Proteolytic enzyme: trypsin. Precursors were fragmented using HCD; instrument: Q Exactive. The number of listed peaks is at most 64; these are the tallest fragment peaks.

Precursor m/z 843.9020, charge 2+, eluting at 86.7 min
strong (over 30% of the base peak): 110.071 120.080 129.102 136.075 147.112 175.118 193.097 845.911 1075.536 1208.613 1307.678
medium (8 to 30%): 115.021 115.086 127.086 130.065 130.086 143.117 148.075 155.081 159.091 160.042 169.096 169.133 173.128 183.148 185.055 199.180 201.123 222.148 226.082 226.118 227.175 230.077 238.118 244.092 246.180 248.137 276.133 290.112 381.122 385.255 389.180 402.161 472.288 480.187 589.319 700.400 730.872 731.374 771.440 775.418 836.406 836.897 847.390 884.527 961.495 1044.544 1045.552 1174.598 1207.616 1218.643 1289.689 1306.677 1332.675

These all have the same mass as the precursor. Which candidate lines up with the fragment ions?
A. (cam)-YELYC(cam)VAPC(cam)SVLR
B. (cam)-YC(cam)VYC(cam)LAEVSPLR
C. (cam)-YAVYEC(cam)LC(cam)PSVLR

(cam)-YC(cam)VYC(cam)LAEVSPLR, option B.

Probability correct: 0.85
Peak labels:
136.08 imm Y
175.12 y1
193.10 a1
381.12 b2
385.26 y3
472.29 y4
480.19 b3
700.40 y6
771.44 y7
884.53 y8
1044.54 y9
1045.55 y9 isotope
1207.62 y10
1306.68 y11